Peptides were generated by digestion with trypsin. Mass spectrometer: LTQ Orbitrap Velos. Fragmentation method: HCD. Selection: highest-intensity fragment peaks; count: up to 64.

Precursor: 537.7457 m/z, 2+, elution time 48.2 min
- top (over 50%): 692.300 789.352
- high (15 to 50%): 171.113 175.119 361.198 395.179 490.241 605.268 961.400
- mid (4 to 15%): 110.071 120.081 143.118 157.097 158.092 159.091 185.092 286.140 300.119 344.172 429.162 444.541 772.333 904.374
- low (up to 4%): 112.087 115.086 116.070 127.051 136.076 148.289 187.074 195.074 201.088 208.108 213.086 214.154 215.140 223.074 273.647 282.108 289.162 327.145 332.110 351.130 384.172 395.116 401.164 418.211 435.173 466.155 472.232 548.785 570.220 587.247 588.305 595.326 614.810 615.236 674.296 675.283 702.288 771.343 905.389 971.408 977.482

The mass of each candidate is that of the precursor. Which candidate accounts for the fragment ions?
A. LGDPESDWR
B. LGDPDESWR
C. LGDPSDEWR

C, peptide LGDPSDEWR. Matched b and y fragment ions: 9 for A, 9 for B and 11 for C.

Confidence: 0.99
Fragment assignments:
y6 789.352
y5 692.300
y2 361.198
y3 490.241
y8 961.400
y1 175.119
y6^2 395.179
b2 171.113
y4 605.268
internal PSDE 429.162
a2 143.118
internal PS 185.092
b3 286.140
internal DPS 300.119
y2-NH3 344.172
y6-NH3 772.333
y7 904.374
imm(W) 159.091
internal PS-CO 157.097
y1-NH3 158.092
y6-H2O 771.343
internal SDE 332.110
internal PSDEW 615.236
imm(R-NH3) 112.087
y3-H2O 472.232
internal DPS-H2O 282.108
internal DP 213.086